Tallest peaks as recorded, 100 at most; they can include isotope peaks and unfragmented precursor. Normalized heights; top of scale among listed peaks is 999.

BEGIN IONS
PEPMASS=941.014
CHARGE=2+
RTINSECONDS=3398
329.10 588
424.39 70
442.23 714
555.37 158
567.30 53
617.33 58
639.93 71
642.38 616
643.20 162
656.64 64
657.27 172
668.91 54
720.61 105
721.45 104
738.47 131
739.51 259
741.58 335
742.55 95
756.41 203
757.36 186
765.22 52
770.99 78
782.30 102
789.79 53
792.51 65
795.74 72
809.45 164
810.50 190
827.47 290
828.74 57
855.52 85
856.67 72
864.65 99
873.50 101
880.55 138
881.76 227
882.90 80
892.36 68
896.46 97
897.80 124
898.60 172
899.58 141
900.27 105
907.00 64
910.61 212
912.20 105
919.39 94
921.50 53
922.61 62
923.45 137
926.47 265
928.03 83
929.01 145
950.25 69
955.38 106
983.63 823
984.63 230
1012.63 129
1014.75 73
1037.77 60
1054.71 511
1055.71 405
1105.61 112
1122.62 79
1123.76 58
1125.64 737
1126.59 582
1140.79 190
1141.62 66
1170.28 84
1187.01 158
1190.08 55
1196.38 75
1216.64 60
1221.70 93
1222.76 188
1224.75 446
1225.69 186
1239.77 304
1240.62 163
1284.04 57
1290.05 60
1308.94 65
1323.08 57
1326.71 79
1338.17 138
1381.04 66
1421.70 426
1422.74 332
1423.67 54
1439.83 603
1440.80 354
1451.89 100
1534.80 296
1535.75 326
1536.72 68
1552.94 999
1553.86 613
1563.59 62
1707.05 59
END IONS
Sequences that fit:
- GDVGTNLVAAGGQVSILPGR (confidence 99%)
Modifications: none | Molecular formula: C80H137N25O27 | Share of listed intensity explained: 73% | Bonds covered: 13 of 19 | Observed mass: 1880.013 Da | Order not shown by the fragments: G1-G4, N6-L7, L17-G19
Peak labels:
329.10	b4 or y3
424.39	y4-H2O
442.23	y4
555.37	y5
642.38	y6
643.20	y6 iso1
657.27	b7
738.47	b8-H2O
739.51	b8-NH3
741.58	y7
742.55	y7 iso1
756.41	b8
809.45	b9-H2O
810.50	b9-NH3
827.47	b9
880.55	b10-H2O
898.60	b10
926.47	y9
955.38	b11
983.63	y10
984.63	y10 iso1
1012.63	b12
1054.71	y11
1055.71	y11 iso1
1122.62	b13-H2O
1123.76	b13-H2O iso1
1125.64	y12
1126.59	y12 iso1
1140.79	b13
1141.62	b13 iso1
1221.70	b14-H2O
1222.76	b14-NH3
1224.75	y13
1225.69	y13 iso1
1239.77	b14
1240.62	b14 iso1
1326.71	b15
1421.70	b16-H2O
1422.74	b16-H2O iso1
1439.83	b16
1440.80	b16 iso1
1451.89	y15
1534.80	b17-H2O or y16-H2O
1552.94	y16
1553.86	y16 iso1
1707.05	b19

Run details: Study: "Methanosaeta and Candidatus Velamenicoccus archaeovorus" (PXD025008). The sample: run type: fraction series; organism: Methanosaeta and Candidatus Velamenicoccus archaeovorus (enrichment culture); material: cells; medium: methanogenic medium with limonene as carbon source; fraction: gel slice 01. Peptides were generated by digestion with trypsin. The measurements used LTQ Orbitrap Velos as the mass spectrometer and CID for fragmentation. MS2 resolution: low (0.5 m/z tolerance).